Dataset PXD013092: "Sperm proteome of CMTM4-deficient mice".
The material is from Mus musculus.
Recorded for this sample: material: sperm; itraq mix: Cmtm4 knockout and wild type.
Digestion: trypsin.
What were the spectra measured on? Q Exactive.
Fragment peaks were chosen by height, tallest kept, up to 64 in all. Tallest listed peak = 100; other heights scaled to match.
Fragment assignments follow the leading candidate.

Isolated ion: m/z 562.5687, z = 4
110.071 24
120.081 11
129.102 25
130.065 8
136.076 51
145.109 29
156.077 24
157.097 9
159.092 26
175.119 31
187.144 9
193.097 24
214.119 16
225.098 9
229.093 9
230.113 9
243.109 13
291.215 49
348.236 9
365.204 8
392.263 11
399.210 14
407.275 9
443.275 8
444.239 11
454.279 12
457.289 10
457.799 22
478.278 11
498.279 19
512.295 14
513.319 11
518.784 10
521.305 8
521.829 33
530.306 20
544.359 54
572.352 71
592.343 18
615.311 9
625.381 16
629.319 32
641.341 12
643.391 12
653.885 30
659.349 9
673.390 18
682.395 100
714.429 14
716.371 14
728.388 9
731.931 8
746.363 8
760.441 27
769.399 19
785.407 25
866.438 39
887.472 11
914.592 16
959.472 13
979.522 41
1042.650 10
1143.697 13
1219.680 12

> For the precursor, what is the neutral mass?
That works out to 2246.246 Da: (m/z − 1.00728) × 4.

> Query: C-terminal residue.
Lysine, symbol K.

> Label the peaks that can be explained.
[(291.215, "y1 +K[iTRAQ4plex]"), (544.359, "y4 +PGV"), (407.275, "y6 2+ +LR"), (914.592, "y7 +T"), (457.799, "y7 2+"), (1042.650, "y8 +Q"), (521.829, "y8 2+"), (1143.697, "y9 +T"), (572.352, "y9 2+"), (653.885, "y10 2+ +Y"), (682.395, "y11 2+ +G"), (731.931, "y12 2+ +V"), (760.441, "y13 2+ +G"), (214.119, "b2 +VN"), (615.311, "b6"), (728.388, "b7 +I"), (513.319, "y8-NH3 2+"), (673.390, "y11-H2O 2+"), (129.102, "GV-CO internal"), (157.097, "GV internal"), (229.093, "NN internal"), (230.113, "TQ internal"), (136.076, "immonium Y"), (145.109, "cleaved tag")]

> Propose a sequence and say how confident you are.
VNNSSLIGVGYTQTLRPGVK[iTRAQ4plex]
Match confidence: 99%
Alternative assignments: none close

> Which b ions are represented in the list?
b2, b6 and b7.

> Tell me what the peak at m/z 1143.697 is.
Ion y9 is the peak at m/z 1143.697: the last 9 residues (TQTLRPGVK), charge 1+.